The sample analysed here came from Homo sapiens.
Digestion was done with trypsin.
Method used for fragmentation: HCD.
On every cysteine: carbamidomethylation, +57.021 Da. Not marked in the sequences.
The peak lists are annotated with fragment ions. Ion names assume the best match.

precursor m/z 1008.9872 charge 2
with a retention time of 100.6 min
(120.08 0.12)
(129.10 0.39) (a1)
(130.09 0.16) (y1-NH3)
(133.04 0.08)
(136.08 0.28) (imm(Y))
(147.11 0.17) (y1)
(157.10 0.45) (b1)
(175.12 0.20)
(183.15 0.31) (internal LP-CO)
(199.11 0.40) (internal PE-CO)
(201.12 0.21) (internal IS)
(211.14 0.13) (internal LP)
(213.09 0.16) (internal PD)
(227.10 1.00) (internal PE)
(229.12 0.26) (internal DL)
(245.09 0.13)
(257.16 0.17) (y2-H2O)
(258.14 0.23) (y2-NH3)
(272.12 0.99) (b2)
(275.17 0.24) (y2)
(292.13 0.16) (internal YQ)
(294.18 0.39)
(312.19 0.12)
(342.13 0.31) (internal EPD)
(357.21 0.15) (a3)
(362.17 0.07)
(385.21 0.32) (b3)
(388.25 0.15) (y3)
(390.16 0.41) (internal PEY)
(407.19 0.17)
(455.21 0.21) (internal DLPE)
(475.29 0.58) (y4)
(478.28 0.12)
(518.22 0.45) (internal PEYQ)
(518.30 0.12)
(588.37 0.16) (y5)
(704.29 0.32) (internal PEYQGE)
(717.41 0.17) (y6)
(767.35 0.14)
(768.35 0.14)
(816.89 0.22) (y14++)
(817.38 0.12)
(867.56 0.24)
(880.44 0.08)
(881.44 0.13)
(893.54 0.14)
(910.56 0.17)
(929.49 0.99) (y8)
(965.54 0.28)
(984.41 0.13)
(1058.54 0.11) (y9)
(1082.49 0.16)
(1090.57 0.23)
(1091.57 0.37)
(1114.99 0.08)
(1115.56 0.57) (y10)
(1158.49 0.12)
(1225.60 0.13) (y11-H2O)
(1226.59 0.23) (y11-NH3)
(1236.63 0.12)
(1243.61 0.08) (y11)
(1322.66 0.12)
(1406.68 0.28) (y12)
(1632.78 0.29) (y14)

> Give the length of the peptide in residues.
17 residues in total.

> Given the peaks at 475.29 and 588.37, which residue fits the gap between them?
Gap of 113.08 observed, consistent with residue mass 113.08 for leucine or isoleucine (L/I).

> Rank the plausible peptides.
[Carbamyl]-IDLPEYQGEPDEISIQK - very strong

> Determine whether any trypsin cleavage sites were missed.
No missed cleavages.

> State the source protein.
Inosine triphosphate pyrophosphatase (ITPA, Q9BY32), residues 40 to 56.

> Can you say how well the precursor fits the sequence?
Error in ppm: -4.4 (calculated m/z 1008.9917).